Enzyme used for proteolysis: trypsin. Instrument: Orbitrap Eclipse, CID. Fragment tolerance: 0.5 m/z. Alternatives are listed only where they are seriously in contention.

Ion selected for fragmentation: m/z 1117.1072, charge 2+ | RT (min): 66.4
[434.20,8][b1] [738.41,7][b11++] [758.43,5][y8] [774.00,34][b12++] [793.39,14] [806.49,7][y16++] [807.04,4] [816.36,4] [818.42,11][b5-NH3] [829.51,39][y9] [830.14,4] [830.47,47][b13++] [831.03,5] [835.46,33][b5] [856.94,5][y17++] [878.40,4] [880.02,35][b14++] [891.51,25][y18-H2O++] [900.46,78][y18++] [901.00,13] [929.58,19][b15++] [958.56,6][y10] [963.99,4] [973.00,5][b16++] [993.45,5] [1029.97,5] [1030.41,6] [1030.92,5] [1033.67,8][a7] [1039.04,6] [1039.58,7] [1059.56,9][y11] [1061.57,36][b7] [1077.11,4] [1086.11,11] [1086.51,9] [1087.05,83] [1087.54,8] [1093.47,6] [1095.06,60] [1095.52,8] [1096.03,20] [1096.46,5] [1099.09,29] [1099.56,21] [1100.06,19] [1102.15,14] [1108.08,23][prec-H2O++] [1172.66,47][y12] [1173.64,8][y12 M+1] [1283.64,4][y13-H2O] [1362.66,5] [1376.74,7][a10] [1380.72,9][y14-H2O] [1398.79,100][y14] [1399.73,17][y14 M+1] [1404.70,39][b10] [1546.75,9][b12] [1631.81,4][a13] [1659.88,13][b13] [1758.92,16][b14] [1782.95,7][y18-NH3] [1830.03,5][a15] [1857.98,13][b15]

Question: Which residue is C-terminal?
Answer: R, arginine.

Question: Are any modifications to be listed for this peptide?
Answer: Yes. Modification entry: a TMTpro tag on the N-terminus.

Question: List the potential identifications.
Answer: [+304.2071]-ESTGRPELTEAAIVVSGGR (almost certain)